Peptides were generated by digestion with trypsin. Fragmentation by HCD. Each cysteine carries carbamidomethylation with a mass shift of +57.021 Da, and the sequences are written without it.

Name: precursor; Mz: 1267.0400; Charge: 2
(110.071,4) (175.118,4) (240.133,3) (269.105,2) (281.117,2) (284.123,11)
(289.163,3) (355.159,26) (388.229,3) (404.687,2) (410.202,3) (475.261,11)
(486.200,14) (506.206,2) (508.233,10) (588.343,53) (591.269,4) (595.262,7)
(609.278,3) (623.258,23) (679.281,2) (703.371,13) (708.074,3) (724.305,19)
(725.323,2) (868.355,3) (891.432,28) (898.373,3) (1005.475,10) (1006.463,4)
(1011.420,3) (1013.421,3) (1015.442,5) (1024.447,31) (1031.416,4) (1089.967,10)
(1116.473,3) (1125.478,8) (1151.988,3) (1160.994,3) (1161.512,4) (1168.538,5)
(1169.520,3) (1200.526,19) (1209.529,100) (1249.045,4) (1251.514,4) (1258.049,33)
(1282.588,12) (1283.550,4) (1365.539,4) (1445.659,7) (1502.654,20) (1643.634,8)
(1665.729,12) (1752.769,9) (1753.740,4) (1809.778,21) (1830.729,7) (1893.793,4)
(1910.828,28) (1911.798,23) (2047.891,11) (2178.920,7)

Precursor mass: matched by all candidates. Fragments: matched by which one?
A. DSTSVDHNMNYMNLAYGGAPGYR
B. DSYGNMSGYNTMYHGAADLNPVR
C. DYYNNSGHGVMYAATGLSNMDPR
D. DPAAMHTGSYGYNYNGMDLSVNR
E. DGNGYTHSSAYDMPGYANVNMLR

Option D.

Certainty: 99%
Annotated peaks:
110.07	Imm-H
175.12	y_1
240.13	internal-PAA
269.11	internal-MH
284.12	b_3
289.16	y_2
355.16	b_4
388.23	y_3
475.26	y_4
486.20	b_5
508.23	internal-PAAMH
588.34	y_5
595.26	a_6
609.28	internal-PAAMHT
623.26	b_6
703.37	y_6
724.31	b_7
868.36	b_9
891.43	y_8
1005.48	y_9
1013.42	b_10-H2O
1015.44	y_18-H2O++
1024.45	y_18++
1031.42	b_10
1089.97	y_19++
1116.47	y_20-H2O++
1125.48	y_20++
1151.99	y_21-H2O++
1160.99	y_21++
1168.54	y_10
1200.53	y_22-H2O++
1209.53	y_22++
1251.51	b_12
1258.05	parent-H2O++
1282.59	y_11
1365.54	b_13
1502.65	y_13
1665.73	y_14
1752.77	y_15
1809.78	y_16
1830.73	b_17
1893.79	y_17-NH3
1910.83	y_17
2047.89	y_18
2178.92	y_19